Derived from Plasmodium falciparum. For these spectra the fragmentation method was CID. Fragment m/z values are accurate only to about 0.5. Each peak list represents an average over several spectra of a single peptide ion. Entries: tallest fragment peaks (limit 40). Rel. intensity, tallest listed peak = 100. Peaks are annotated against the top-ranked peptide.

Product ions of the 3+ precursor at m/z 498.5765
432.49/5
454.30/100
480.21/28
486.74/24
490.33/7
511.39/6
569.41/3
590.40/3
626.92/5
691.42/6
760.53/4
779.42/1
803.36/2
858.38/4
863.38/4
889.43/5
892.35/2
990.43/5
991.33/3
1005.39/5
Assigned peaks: 454.30 b8-H2O 2+ | 569.41 y4 | 590.40 b5 | 626.92 y10 2+ | 691.42 b6 | 760.53 b7-H2O | 803.36 y6
ID: KLFNSTSFIS(ph)NR
Probability correct: 50%
Other contenders: KLFNSTS(ph)FISNR (35%)
The peaks do not settle the modification site.